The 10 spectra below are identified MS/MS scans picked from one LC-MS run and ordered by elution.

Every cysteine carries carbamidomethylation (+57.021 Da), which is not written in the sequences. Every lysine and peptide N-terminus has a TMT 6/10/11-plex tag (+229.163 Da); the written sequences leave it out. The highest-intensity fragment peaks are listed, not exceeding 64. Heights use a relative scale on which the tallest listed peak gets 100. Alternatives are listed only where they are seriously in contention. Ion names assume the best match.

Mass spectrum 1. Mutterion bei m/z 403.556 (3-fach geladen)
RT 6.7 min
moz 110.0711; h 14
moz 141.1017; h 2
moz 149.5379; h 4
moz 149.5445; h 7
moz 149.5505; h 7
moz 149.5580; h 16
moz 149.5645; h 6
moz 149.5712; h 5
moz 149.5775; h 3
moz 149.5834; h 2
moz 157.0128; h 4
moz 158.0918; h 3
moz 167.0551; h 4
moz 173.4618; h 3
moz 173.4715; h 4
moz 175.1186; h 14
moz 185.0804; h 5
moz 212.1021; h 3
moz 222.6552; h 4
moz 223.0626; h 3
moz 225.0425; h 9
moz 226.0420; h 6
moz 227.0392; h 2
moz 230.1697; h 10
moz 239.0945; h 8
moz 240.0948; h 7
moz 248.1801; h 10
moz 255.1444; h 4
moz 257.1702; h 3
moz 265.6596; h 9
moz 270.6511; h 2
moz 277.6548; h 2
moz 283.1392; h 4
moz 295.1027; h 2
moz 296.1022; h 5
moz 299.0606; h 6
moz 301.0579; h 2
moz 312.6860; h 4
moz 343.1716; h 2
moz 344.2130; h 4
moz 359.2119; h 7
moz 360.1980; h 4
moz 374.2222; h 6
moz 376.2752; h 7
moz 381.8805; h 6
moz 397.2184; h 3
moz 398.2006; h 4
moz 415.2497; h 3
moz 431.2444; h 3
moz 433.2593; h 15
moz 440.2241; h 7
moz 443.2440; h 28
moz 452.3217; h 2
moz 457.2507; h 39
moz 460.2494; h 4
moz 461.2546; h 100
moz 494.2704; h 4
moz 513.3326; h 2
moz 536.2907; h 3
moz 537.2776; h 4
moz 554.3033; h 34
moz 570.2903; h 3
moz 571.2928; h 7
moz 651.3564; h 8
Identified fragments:
  158.0918 y1-NH3
  175.1186 y1
  212.1021 internal PGG
  230.1697 whole tag
  277.6548 y6 2+
  283.1392 internal PGGA
  343.1716 y4-NH3
  360.1980 y4
  374.2222 b2
  433.2593 a3
  440.2241 y5-NH3
  443.2440 b3-H2O
  457.2507 y5
  461.2546 b3
  537.2776 y6-NH3
  554.3033 y6
  651.3564 y7
Proposed sequence: GSSPPPPGGAR
Confidence in the match: 0.99
Other candidates: none close
Calculated mass: 1207.6512 Da | Share of listed intensity explained: 55% | Observed mass: 1207.646 Da

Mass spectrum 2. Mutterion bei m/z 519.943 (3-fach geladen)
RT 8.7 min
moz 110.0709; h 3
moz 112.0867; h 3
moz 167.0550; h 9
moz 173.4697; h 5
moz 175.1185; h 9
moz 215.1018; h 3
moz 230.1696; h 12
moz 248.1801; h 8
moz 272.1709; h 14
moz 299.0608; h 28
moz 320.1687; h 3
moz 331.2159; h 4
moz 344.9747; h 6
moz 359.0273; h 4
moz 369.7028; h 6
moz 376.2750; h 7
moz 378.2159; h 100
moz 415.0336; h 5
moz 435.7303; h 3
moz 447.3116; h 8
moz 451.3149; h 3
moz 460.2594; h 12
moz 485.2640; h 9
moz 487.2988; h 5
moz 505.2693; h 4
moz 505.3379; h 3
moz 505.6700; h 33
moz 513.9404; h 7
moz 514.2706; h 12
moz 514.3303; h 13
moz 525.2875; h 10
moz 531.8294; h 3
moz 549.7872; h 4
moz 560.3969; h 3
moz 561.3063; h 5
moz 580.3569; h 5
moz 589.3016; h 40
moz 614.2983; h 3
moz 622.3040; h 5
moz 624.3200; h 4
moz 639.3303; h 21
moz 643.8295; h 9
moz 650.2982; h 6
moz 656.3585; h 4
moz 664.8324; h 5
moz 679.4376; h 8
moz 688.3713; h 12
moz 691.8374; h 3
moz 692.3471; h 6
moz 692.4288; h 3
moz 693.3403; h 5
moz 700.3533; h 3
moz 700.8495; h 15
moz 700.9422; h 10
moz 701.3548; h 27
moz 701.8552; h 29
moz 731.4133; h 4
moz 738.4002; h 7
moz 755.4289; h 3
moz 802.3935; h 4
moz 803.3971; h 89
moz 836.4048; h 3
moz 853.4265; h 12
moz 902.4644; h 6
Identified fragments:
  112.0867 imm. R-NH3
  175.1185 y1
  215.1018 internal VD
  230.1696 whole tag
  272.1709 y2
  320.1687 y5-NH3 2+
  331.2159 b1
  369.7028 y6-NH3 2+
  378.2159 y6 2+
  435.7303 y7 2+
  460.2594 b2
  485.2640 y8 2+
  513.9404 p-H2O 3+
  514.2706 p-NH3 3+
  525.2875 y4-NH3
  549.7872 y9 2+
  561.3063 a3
  589.3016 b3
  639.3303 y5-NH3
  643.8295 b9 2+
  656.3585 y5
  688.3713 b4
  738.4002 y6-NH3
  755.4289 y6
  803.3971 b5
  853.4265 y7-NH3
  902.4644 b6
Proposed sequence: TEEVDVNNRPR
Confidence in the match: 0.99
Other candidates: none close
Calculated mass: 1556.8110 Da | Share of listed intensity explained: 58% | Observed mass: 1556.807 Da

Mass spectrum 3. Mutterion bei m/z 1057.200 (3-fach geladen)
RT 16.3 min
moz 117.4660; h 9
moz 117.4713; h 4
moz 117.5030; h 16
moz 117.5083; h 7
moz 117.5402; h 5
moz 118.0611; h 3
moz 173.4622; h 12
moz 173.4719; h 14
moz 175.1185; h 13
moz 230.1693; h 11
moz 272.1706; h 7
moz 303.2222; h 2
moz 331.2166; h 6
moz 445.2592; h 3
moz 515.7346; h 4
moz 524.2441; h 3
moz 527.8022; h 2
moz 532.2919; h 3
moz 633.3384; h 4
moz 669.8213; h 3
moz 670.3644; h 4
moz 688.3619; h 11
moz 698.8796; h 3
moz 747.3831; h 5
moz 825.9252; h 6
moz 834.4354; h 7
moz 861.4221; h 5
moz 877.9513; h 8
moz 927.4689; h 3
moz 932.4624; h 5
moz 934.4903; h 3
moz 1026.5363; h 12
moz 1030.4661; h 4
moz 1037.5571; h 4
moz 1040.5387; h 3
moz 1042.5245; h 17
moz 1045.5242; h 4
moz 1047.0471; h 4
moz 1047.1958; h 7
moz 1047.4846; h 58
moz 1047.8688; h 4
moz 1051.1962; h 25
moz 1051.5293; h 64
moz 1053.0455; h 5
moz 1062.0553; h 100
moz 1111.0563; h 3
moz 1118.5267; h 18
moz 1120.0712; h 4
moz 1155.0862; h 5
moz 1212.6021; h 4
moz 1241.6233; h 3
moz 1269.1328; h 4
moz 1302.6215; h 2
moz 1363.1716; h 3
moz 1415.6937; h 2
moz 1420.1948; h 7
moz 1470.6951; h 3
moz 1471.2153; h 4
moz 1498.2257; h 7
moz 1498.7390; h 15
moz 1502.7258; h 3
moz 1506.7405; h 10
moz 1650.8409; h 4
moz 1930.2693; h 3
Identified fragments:
  175.1185 y1
  230.1693 whole tag
  303.2222 a1
  331.2166 b1
  445.2592 b2
  527.8022 y9 2+
  532.2919 b3
  633.3384 b4
  670.3644 y12 2+
  688.3619 y6
  698.8796 y13 2+
  747.3831 b5
  825.9252 y16-NH3 2+
  834.4354 y16 2+
  861.4221 b6
  877.9513 y17 2+
  932.4624 b7
  934.4903 y18 2+
  1026.5363 y20 2+
  1030.4661 b8-NH3
  1047.4846 b8
  1051.1962 p-H2O 3+
  1051.5293 p-NH3 3+
  1053.0455 y21-H2O 2+
  1062.0553 y21 2+
  1111.0563 y22-NH3 2+
  1118.5267 b9
  1155.0862 y23 2+
  1241.6233 b23 2+
  1269.1328 y25 2+
  1302.6215 b11
  1363.1716 y27 2+
  1415.6937 b12
  1420.1948 y28 2+
  1498.2257 b28 2+
  1498.7390 b28 2+ iso1
  1502.7258 b13
  1650.8409 y16-NH3
Proposed sequence: TNSTNNADAPSLSPSSGPSTPLRPSSIER
Confidence in the match: 0.99
Other candidates: none close
Calculated mass: 3168.5850 Da | Share of listed intensity explained: 74% | Observed mass: 3168.578 Da

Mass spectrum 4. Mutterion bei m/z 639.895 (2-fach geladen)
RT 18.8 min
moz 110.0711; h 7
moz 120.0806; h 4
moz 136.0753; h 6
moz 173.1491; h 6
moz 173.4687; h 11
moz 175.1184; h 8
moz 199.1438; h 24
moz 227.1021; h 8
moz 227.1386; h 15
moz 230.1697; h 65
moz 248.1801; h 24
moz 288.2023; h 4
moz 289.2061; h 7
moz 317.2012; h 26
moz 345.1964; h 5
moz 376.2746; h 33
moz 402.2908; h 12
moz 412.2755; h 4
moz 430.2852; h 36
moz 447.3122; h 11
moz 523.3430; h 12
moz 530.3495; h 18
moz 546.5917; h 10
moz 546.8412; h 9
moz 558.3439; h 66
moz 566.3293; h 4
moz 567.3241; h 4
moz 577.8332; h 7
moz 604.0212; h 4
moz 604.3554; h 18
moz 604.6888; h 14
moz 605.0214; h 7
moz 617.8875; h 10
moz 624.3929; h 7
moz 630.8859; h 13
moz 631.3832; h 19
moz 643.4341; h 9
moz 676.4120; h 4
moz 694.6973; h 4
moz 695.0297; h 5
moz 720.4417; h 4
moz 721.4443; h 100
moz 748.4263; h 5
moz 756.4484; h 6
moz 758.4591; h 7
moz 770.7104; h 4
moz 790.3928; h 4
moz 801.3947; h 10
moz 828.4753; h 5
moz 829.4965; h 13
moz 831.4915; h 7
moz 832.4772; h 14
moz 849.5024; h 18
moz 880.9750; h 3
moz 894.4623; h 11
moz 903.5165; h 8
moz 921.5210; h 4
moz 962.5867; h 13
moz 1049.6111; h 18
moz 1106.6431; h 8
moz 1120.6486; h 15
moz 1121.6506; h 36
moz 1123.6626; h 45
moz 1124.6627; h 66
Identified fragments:
  120.0806 imm. F
  230.1697 whole tag
  289.2061 a1
  317.2012 b1
  376.2746 y1
  402.2908 a2
  412.2755 b2-H2O
  430.2852 b2
  523.3430 y2
  530.3495 a3
  558.3439 b3
  624.3929 y3
  630.8859 p-H2O 2+
  631.3832 p-NH3 2+
  721.4443 y4
  756.4484 b5
  831.4915 y5-H2O
  832.4772 y5-NH3
  849.5024 y5
  903.5165 b6
  962.5867 y6
Proposed sequence: SIQPTFK
Confidence in the match: 0.99
Other candidates: none close
Calculated mass: 1277.7749 Da | Share of listed intensity explained: 50% | Observed mass: 1277.775 Da

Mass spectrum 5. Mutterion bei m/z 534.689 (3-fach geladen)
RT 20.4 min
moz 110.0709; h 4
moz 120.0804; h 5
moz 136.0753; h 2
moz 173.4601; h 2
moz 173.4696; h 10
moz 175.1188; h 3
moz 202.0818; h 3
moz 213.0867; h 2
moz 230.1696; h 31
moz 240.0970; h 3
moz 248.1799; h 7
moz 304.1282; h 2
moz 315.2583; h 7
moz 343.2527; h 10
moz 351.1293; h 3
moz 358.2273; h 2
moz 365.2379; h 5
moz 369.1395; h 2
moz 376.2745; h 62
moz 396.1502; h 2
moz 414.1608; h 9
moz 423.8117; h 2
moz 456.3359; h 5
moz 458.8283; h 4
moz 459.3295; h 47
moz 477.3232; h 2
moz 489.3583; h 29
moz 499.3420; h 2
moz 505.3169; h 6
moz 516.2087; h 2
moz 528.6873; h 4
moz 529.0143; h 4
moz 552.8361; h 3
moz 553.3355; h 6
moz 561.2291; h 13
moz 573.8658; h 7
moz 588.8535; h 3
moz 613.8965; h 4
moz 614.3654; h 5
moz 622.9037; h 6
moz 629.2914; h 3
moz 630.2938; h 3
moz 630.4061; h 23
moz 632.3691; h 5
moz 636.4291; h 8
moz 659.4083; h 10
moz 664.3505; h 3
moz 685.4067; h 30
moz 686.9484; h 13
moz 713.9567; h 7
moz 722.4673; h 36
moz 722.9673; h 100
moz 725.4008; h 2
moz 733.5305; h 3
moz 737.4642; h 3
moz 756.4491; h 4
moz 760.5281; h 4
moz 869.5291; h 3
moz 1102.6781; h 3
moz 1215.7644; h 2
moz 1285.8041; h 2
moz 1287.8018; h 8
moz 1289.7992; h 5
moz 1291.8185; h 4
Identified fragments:
  230.1696 whole tag
  315.2583 a1
  343.2527 b1
  376.2745 y1
  423.8117 y3 2+
  456.3359 b2
  459.3295 y4 2+
  528.6873 p-H2O 3+
  529.0143 p-NH3 3+
  573.8658 y6 2+
  613.8965 b7 2+
  630.4061 y7 2+
  685.4067 b4
  733.5305 y2
  756.4491 b5
  869.5291 b6
Proposed sequence: IINDALKK
Confidence in the match: 0.99
Other candidates: none close
Calculated mass: 1601.0485 Da | Share of listed intensity explained: 40% | Observed mass: 1601.045 Da

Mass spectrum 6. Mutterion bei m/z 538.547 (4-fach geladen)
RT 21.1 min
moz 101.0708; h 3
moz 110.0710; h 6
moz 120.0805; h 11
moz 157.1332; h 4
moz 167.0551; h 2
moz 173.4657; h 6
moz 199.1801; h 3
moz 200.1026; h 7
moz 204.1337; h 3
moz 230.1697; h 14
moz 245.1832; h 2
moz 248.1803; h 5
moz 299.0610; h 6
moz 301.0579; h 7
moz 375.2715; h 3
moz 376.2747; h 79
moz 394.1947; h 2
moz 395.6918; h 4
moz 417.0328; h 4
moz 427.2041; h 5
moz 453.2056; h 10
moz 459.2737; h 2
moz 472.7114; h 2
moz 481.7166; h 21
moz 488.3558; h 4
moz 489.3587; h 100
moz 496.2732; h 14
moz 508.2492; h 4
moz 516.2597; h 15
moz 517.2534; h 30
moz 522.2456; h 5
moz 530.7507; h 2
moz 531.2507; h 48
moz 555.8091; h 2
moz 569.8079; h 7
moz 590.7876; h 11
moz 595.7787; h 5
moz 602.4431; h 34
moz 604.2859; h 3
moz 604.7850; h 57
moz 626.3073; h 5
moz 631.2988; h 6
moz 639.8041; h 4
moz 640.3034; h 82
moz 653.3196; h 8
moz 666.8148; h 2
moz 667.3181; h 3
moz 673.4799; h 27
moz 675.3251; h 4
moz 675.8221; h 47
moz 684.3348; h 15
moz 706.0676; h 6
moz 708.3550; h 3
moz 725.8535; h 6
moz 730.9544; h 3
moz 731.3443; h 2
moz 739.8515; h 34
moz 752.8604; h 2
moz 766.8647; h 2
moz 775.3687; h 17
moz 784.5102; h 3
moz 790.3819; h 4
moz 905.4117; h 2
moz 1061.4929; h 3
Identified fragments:
  101.0708 imm. Q
  110.0710 imm. H
  120.0805 imm. F
  200.1026 internal AQ
  230.1697 whole tag
  245.1832 y2 2+
  376.2747 y1
  395.6918 b5 2+
  427.2041 b10 3+
  453.2056 b6 2+
  472.7114 b7-H2O 2+
  481.7166 b7 2+
  489.3587 y2
  516.2597 b3
  517.2534 b13 3+
  522.2456 b8-H2O 2+
  531.2507 b8 2+
  595.7787 b9-H2O 2+
  602.4431 y3
  604.7850 b9 2+
  631.2988 b10-H2O 2+
  640.3034 b10 2+
  653.3196 b4
  666.8148 b11-H2O 2+
  667.3181 b11-H2O 2+ iso1
  673.4799 y4
  675.8221 b11 2+
  731.3443 b12-NH3 2+
  739.8515 b12 2+
  775.3687 b13 2+
  784.5102 y5-NH3
  790.3819 b5
  905.4117 b6
  1061.4929 b8
Proposed sequence: NGDHHDGVFAAQALLK
Confidence in the match: 0.99
Other candidates: none close
Calculated mass: 2150.1638 Da | Share of listed intensity explained: 83% | Observed mass: 2150.159 Da

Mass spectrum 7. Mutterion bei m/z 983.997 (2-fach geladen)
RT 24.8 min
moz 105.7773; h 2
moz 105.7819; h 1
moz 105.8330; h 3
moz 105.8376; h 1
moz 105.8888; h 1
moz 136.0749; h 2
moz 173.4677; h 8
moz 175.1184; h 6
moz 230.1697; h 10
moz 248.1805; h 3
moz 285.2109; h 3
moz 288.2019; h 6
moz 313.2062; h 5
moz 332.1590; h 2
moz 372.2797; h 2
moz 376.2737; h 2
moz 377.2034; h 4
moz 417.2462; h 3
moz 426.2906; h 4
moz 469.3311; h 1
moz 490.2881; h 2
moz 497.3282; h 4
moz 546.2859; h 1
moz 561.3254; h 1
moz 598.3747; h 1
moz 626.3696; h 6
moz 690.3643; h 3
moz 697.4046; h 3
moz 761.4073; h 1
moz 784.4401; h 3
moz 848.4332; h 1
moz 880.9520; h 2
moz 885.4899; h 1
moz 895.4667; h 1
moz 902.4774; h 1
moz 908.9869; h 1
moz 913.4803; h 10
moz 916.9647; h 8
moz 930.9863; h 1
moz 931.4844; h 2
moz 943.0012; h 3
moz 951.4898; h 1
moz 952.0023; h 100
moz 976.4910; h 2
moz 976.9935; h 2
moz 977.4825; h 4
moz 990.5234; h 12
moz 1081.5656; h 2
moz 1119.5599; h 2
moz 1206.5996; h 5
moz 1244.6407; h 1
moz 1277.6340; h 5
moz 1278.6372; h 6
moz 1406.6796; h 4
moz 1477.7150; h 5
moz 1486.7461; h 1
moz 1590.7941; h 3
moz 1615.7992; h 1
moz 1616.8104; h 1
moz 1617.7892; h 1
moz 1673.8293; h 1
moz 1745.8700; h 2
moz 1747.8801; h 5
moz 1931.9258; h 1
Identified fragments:
  136.0749 imm. Y
  175.1184 y1
  230.1697 whole tag
  288.2019 y2
  332.1590 internal PAY
  377.2034 b1
  417.2462 y3
  426.2906 b2-CH4SO
  490.2881 b2
  497.3282 b3-CH4SO
  546.2859 y4
  561.3254 b3
  626.3696 b4-CH4SO
  690.3643 b4
  697.4046 b5-CH4SO
  761.4073 b5
  784.4401 b6-CH4SO
  848.4332 b6
  913.4803 b7-CH4SO
  952.0023 p-CH4SO 2+
  977.4825 b7
  990.5234 y8
  1081.5656 b9-CH4SO
  1119.5599 y9
  1206.5996 y10
  1244.6407 b10-CH4SO
  1277.6340 y11
  1278.6372 y11 iso1
  1406.6796 y12
  1477.7150 y13
  1590.7941 y14
  1615.7992 b13-CH4SO
  1616.8104 b13-CH4SO iso1
Proposed sequence: M(ox)LAEASEPAYLEEIR
Confidence in the match: 0.99
Other candidates: none close
Calculated mass: 1965.9920 Da | Share of listed intensity explained: 76% | Observed mass: 1965.979 Da

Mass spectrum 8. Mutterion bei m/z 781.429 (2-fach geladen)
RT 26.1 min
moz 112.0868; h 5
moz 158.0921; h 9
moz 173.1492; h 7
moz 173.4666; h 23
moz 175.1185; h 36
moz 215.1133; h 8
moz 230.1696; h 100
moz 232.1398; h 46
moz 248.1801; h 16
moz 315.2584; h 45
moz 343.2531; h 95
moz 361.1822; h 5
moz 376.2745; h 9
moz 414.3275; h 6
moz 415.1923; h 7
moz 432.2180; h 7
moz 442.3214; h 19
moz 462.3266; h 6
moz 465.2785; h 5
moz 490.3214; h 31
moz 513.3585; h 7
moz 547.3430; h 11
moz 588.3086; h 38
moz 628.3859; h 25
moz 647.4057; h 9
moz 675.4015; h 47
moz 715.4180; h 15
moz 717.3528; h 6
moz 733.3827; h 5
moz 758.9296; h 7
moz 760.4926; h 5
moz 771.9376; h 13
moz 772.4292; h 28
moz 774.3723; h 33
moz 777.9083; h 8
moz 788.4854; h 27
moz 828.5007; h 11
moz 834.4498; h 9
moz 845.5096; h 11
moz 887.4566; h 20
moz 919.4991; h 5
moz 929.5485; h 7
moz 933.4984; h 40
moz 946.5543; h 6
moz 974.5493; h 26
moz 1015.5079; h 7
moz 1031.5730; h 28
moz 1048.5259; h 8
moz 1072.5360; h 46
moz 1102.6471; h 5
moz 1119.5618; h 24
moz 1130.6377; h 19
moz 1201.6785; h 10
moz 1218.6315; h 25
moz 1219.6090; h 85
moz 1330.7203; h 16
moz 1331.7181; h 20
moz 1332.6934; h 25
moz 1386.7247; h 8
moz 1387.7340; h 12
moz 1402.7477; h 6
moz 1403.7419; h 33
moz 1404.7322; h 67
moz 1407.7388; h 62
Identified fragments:
  112.0868 imm. R-NH3
  158.0921 y1-NH3
  175.1185 y1
  215.1133 y2-NH3
  230.1696 whole tag
  232.1398 y2
  315.2584 a1
  343.2531 b1
  361.1822 y3
  415.1923 y4-NH3
  432.2180 y4
  462.3266 a2
  490.3214 b2
  547.3430 b3
  588.3086 y6
  647.4057 a4
  675.4015 b4
  717.3528 y7
  760.4926 a5
  772.4292 p-H2O 2+
  774.3723 y8
  788.4854 b5
  845.5096 b6
  887.4566 y9
  946.5543 a7
  974.5493 b7
  1015.5079 y10
  1031.5730 b8
  1072.5360 y11
  1102.6471 a9
  1130.6377 b9
  1201.6785 b10
  1219.6090 y12
  1330.7203 b11
  1331.7181 b11 iso1
  1387.7340 b12
Proposed sequence: LFGQIGEGVAEGR
Confidence in the match: 0.99
Other candidates: none close
Calculated mass: 1560.8463 Da | Share of listed intensity explained: 65% | Observed mass: 1560.843 Da

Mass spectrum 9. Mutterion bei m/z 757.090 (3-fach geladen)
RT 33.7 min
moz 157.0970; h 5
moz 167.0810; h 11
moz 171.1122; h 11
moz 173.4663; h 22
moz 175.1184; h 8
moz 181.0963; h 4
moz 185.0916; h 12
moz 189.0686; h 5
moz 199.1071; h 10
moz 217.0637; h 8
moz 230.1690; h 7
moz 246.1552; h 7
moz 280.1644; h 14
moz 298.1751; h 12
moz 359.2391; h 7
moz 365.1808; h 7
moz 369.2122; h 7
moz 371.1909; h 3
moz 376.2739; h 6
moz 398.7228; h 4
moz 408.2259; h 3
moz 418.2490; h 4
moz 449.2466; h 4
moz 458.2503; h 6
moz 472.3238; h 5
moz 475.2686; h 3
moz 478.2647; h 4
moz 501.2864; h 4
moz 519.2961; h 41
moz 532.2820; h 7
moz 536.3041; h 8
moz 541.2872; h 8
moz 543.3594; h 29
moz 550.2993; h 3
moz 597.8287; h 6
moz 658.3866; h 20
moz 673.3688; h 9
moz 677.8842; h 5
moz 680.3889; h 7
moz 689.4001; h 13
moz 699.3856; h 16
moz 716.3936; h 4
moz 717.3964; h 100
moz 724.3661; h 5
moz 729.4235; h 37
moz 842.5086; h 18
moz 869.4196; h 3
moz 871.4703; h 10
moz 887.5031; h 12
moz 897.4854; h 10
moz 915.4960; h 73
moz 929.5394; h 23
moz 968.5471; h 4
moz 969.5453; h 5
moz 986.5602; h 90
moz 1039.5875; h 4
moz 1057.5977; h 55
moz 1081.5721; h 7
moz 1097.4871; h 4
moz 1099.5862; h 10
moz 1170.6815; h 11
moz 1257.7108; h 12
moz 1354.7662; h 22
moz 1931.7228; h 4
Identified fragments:
  157.0970 internal PS-CO
  167.0810 internal PS-H2O
  171.1122 internal TP-CO
  175.1184 y1
  181.0963 internal TP-H2O
  185.0916 internal PS
  199.1071 internal TP
  230.1690 whole tag
  246.1552 y2
  280.1644 internal PSL-H2O
  298.1751 internal PSL
  359.2391 y3
  369.2122 internal PSLA
  371.1909 internal LADA
  418.2490 b2
  472.3238 y4
  501.2864 b3-H2O
  519.2961 b3
  543.3594 y5
  658.3866 y6
  677.8842 y14 2+
  689.4001 a5
  699.3856 b5-H2O
  717.3964 b5
  729.4235 y7
  842.5086 y8
  887.5031 a7
  897.4854 b7-H2O
  915.4960 b7
  929.5394 y9
  968.5471 y10-H2O
  969.5453 y10-H2O iso1
  986.5602 y10
  1039.5875 y11-H2O
  1057.5977 y11
  1081.5721 b9-H2O
  1099.5862 b9
  1170.6815 y12
  1257.7108 y13
  1354.7662 y14
Proposed sequence: STTPTPTPSLAGSLADALLAR
Confidence in the match: 0.99
Other candidates: none close
Calculated mass: 2268.2528 Da | Share of listed intensity explained: 83% | Observed mass: 2268.248 Da

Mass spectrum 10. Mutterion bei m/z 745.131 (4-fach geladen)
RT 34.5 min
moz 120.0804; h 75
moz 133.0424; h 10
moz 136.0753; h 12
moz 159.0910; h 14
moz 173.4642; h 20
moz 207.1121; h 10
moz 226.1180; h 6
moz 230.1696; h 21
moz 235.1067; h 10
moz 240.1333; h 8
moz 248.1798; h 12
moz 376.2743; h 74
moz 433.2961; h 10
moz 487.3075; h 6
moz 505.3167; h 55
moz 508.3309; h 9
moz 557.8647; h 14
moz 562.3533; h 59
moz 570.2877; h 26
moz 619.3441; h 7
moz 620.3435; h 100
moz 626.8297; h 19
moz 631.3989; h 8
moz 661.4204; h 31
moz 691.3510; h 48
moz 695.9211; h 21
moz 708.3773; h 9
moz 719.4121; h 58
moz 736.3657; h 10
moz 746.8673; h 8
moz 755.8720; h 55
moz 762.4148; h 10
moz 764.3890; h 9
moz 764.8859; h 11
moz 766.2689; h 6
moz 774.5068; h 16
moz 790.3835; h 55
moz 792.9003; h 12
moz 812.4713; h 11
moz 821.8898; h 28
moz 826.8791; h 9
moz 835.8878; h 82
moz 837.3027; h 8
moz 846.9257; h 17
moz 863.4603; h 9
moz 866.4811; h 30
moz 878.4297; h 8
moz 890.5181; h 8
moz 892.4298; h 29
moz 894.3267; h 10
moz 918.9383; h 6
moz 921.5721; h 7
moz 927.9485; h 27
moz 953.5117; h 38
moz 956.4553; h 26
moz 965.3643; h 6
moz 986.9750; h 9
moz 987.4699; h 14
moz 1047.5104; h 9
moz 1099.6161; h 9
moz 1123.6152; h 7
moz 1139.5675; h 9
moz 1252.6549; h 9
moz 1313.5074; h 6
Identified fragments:
  120.0804 imm. F
  133.0424 imm. C(cam)
  207.1121 internal SF-CO
  230.1696 whole tag
  235.1067 internal SF
  376.2743 y1
  487.3075 y2-H2O
  505.3167 y2
  570.2877 b7 2+
  620.3435 y3
  626.8297 b8 2+
  691.3510 b9 2+
  719.4121 y4
  746.8673 b10-H2O 2+
  755.8720 b10 2+
  762.4148 b4
  826.8791 b11-H2O 2+
  835.8878 b11 2+
  863.4603 b5
  866.4811 y5
  892.4298 b12 2+
  918.9383 b13-H2O 2+
  927.9485 b13 2+
  953.5117 y6
  956.4553 b14 2+
  1047.5104 b16-H2O 2+
  1123.6152 y8
  1139.5675 b7
  1252.6549 b8
Proposed sequence: TFFHTFELEECLAGLSFVDEK
Confidence in the match: 0.99
Other candidates: none close
Calculated mass: 2976.4985 Da | Share of listed intensity explained: 64% | Observed mass: 2976.495 Da

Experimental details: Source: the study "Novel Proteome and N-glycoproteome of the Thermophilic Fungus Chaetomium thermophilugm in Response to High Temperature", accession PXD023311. The sample derives from Thermochaetoides thermophila. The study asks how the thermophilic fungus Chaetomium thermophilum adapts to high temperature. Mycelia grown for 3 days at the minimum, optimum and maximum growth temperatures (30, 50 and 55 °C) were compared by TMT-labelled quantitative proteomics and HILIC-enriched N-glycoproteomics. Digestion enzyme: trypsin. Run on Q Exactive Plus, fragmented with HCD.